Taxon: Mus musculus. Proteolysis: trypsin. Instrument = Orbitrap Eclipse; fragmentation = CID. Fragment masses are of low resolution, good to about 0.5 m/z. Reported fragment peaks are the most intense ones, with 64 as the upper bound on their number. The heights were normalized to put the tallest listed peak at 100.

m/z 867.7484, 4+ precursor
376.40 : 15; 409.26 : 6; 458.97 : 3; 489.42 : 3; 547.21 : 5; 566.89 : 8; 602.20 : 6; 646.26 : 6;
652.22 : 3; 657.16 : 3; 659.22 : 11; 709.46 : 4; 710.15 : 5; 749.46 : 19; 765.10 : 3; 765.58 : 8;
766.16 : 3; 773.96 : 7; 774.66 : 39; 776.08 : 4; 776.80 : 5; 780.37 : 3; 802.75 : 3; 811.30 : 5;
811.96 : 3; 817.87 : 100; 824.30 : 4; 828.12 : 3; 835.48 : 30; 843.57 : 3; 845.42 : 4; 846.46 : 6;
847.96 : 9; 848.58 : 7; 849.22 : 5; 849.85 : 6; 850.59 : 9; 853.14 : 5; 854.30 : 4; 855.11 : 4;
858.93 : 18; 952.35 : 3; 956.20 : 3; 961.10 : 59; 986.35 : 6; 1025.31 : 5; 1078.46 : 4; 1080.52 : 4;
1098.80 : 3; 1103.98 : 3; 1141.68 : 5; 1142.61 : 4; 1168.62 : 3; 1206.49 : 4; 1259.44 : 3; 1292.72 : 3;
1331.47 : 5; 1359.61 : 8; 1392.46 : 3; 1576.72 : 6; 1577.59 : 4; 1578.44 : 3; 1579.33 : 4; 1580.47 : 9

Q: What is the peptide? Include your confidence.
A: (tmt)-K(tmt)TEVSEANTEPEPVK(tmt)PEGLVVNGK(tmt)
Certainty: 0.99
Other contenders: none in contention

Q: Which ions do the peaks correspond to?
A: 376.40 [y1] | 858.93 [y6] | 1141.68 [y9] | 847.96 [y12 2+] | 961.10 [y14 2+] | 817.87 [b3] | 659.22 [b8 2+] | 774.66 [b10 2+] | 1142.61 [y9 isotope]

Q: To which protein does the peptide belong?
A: Beta-adducin (Add2, Q9QYB8), residues 628 to 651.

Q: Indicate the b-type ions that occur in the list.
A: b3, b8 and b10.

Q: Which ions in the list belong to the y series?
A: y1, y6, y9, y12 and y14.

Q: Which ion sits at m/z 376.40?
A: mz=376.40; ion=y1; description=the last residue (K), charge 1+